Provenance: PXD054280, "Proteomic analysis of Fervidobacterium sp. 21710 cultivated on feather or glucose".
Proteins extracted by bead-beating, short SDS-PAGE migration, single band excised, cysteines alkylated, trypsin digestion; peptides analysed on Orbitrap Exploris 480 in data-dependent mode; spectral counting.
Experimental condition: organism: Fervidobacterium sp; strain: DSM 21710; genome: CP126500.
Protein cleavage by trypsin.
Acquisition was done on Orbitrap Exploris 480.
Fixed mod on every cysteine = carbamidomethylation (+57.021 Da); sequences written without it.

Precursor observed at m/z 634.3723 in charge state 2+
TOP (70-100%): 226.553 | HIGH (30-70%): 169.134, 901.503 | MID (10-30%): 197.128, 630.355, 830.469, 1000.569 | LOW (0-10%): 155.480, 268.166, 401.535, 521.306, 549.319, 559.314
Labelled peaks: 268.166 [b3], 521.306 [b6-18], 549.319 [y11^2+], 559.314 [y5], 630.355 [y6], 830.469 [y8], 901.503 [y9], 1000.569 [y10]
Proposed sequence: GIPVATVAINNAK
Match confidence: 0.99
Modified residues: none | Calculated monoisotopic mass: 1266.7296 Da | Precursor mass error: +0.4 ppm | Intensity explained: 39% | Backbone bonds with an ion: 6 of 12 | Order taken from the database: G1-I2, T6-V7, I9-K13